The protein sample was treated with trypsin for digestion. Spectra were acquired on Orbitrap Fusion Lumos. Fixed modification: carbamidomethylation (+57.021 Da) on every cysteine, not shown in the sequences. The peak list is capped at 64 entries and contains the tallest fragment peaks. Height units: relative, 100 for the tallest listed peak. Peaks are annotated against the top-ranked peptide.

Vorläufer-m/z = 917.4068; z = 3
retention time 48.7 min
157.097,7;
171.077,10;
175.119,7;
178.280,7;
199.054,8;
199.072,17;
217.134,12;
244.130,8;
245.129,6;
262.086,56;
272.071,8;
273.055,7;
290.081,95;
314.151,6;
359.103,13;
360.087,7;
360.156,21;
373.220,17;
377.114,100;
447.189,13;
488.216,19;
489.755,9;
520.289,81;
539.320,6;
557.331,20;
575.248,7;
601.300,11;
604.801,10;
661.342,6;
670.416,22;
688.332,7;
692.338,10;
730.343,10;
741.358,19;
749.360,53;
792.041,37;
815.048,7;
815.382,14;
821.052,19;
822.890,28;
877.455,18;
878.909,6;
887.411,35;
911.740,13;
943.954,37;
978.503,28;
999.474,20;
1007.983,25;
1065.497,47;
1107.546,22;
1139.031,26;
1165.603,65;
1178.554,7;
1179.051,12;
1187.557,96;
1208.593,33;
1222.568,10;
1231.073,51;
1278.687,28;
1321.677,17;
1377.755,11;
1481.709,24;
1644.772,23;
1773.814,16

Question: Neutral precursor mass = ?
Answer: Taking the proton mass 1.00728 off the m/z and then multiplying by 3 gives 2749.199 Da.

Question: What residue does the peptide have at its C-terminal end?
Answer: The residue is arginine (R).

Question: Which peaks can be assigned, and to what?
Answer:
y(1) 175.119
y(3) 373.220
y(4) 520.289
y(6) 692.338
y(7) 749.360
y(8) 877.455
y(9) 978.503
y(9)++ 489.755
y(10) 1107.546
y(11) 1208.593
y(11)++ 604.801
y(12) 1321.677
y(12)++ 661.342
y(13) 1481.709
y(13)++ 741.358
y(14) 1644.772
y(14)++ 822.890
y(15) 1773.814
y(15)++ 887.411
y(16)++ 943.954
y(17)++ 1007.983
y(18)++ 1065.497
y(19)++ 1139.031
y(20)++ 1187.557
y(20)+++ 792.041
y(21)++ 1231.073
y(21)+++ 821.052
b(2) 290.081
b(3) 377.114
y(17)-NH3++ 999.474
y(20)-H2O++ 1178.554
y(20)-NH3++ 1179.051
y(21)-NH3++ 1222.568
b(2)-H2O 272.071
b(3)-H2O 359.103
a(2) 262.086
p-NH3+++ 911.740
internal PF-CO 217.134
internal PF 245.129
internal PFD 360.156
internal SPFD 447.189
internal PFDQ 488.216
internal PFDQL 601.300
internal PFDQLE 730.343

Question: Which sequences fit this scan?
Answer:
  CESPFDQLEYCLTETKGGDFPTR - high, 99%